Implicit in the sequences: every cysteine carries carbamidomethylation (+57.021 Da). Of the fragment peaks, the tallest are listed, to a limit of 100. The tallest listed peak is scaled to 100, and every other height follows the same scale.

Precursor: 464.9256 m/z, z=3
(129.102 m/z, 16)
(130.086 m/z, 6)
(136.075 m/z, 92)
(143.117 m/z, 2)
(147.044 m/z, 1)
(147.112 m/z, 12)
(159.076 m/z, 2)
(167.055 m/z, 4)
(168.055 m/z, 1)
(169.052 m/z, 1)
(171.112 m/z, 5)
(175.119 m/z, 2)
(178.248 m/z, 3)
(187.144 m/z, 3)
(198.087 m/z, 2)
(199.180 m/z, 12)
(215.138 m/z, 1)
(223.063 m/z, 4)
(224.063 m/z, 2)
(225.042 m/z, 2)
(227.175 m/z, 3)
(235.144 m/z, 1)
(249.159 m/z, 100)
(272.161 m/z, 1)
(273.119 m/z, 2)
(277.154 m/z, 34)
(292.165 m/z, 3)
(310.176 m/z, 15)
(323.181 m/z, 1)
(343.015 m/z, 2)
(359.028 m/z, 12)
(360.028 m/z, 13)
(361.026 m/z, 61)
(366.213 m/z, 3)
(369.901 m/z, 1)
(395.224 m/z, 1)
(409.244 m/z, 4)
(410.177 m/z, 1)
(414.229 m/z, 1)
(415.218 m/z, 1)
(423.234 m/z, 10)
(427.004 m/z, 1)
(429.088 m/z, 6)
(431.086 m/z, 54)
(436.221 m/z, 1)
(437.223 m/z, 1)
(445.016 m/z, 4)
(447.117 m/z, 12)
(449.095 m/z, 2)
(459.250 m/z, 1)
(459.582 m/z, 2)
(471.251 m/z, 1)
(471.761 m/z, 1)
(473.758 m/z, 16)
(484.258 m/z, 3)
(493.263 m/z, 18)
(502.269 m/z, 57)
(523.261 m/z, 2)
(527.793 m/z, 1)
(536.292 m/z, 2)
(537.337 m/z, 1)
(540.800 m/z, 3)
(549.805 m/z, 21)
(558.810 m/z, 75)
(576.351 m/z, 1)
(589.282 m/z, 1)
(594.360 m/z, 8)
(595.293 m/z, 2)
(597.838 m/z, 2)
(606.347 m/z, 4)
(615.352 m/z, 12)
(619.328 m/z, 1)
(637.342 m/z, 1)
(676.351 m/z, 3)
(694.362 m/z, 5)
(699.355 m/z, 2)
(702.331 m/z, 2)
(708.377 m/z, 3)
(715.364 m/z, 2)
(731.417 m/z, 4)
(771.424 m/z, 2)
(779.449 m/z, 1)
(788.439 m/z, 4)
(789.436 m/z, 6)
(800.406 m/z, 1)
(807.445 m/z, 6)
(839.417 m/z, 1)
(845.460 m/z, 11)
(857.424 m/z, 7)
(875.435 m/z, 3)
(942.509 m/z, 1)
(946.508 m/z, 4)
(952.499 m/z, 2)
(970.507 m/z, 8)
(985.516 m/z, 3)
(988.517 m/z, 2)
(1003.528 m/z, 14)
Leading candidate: YLIGTGGHGKVYK
Chance of being right: 99%
Competing matches: -
PTMs: none
Explained intensity: 67%
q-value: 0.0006
Residues whose order the peaks leave open: none
Explained peaks: 147.11 is y1 | 310.18 is y2 | 409.24 is y3 | 537.34 is y4 | 594.36 is y5 | 731.42 is y6 | 366.21 is y6++ | 788.44 is y7 | 845.46 is y8 | 423.23 is y8++ | 946.51 is y9 | 473.76 is y9++ | 1003.53 is y10 | 502.27 is y10++ | 558.81 is y11++ | 615.35 is y12++ | 277.15 is b2 | 129.10 is y1-H2O | 130.09 is y1-NH3 | 292.17 is y2-H2O | 985.52 is y10-H2O | 493.26 is y10-H2O++ | 549.81 is y11-H2O++ | 606.35 is y12-H2O++ | 249.16 is a2 | 459.25 is prec-NH3+++ | 143.12 is int(IG-CO) | 159.08 is int(GT) | 171.11 is int(IG) | 199.18 is int(LI-CO) | 227.18 is int(LI) | 272.16 is int(IGT) | 273.12 is int(GTGG) | 323.18 is int(HGK) | 136.08 is Y immonium | 459.58 is prec-NH3+++ isotope

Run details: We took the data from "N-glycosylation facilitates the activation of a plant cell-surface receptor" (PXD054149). Organism of origin: Arabidopsis thaliana. Experimental condition: material: seedlings, MIK2-HA gel band; genotype: 35S::MIK2-HA overexpression; time: 2 weeks; medium: 1/2 MS plates; extract: anti-HA immunoprecipitation, in-gel trypsin digest. Enzyme: trypsin. Acquisition: HCD on Orbitrap Fusion Lumos.